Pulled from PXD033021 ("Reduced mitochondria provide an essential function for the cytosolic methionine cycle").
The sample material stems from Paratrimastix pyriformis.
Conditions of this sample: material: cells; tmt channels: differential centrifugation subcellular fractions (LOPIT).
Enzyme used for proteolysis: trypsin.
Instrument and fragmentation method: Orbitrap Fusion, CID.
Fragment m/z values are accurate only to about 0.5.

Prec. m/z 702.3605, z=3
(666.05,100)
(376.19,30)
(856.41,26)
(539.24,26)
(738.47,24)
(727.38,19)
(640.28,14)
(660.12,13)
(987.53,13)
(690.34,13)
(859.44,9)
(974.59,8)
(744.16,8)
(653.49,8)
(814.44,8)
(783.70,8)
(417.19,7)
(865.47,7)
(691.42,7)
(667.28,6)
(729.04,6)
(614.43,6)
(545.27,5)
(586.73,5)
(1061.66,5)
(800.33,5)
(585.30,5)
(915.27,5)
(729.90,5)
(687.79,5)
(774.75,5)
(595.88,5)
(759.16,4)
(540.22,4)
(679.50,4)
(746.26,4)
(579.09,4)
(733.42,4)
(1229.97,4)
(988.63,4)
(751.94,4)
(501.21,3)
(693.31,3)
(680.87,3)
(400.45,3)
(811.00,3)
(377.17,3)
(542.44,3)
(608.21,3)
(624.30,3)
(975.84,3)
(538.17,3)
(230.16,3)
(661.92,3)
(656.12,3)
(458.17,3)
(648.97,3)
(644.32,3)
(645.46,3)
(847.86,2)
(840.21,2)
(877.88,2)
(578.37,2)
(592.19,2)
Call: (tmt)-TGLLLSC(cam)SEDC(cam)TYK(tmt)
Conf.: confident
Lower-ranked matches: none
Elemental formula: C84[13C]8H151N19[15N]2O30S2 | Calculated monoisotopic mass: 2104.0586 Da | Error: +0.5 ppm | Bond coverage: 11 of 13 | Protein match: Intraflagellar transport protein 80 (PAPYR_3950, A0ABQ8UN38) | Species: Paratrimastix pyriformis
Fragment annotation:
ion	m/z
y1	376.19
y2	539.24
y3	640.28
y4	800.33
y5(2+)	458.17
y10(2+)	746.26
y12(2+)	859.44
b3	501.21
b4	614.43
b5	727.38
b6	814.44
b7	974.59
b9(2+)	595.88
b11(2+)	733.42
b13(2+)	865.47
b13-H2O(2+)	856.41
y1 M+1	377.17
y2 M+1	540.22